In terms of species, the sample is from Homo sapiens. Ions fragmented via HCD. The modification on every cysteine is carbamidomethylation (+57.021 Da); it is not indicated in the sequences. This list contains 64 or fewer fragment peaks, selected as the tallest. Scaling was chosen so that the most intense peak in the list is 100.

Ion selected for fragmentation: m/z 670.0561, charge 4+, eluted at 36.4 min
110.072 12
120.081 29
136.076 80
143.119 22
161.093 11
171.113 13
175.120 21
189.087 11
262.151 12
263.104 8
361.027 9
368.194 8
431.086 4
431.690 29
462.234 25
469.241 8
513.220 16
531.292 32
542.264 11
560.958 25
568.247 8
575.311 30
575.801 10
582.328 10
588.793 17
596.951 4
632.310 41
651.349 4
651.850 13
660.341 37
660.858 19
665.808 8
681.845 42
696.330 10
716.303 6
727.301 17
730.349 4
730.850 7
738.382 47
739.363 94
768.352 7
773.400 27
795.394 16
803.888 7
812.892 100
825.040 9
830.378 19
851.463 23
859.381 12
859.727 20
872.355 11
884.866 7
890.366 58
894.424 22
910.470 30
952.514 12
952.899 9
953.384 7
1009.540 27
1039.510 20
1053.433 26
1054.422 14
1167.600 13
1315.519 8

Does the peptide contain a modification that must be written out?
The answer is no.

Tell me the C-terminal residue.
R = arginine.

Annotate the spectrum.
175.120 is y1 +R, 531.292 is y5, 660.341 is y6 +E, 910.470 is y8 +HL, 1039.510 is y9 +E, 588.793 is y10 2+ +H, 632.310 is y11 2+ +S, 681.845 is y12 2+ +V, 739.363 is y13 2+ +D, 812.892 is y14 2+ +F, 542.264 is y14 3+, 894.424 is y15 2+ +Y, 768.352 is y19 3+, 830.378 is y21 3+ +GE, 859.381 is y22 3+ +S, 189.087 is b2 +TS, 727.301 is b7, 890.366 is b8 +Y, 1053.433 is b9 +Y, 1315.519 is b11 +FD, 952.899 is b16 2+, 716.303 is b18 3+ +LE, 730.349 is y13-H2O 2+, 730.850 is y13-NH3 2+, 803.888 is y14-H2O 2+, 872.355 is b8-H2O, 161.093 is a2, 665.808 is precursor-NH3 4+, 263.104 is int(FD), 110.072 is immonium H, 120.081 is immonium F, 136.076 is immonium Y

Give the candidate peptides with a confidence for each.
TSGEHTNYYFDVSHEHLEGALDR (99%)

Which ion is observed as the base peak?
m/z 812.892 is assigned as y14 2+, that is, the last 14 residues (FDVSHEHLEGALDR), charge 2+.

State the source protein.
Insulin-degrading enzyme (IDE, P14735), residues 142 to 164.

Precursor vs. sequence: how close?
The calculated m/z comes out at 670.0533, for an error of +4.2 ppm.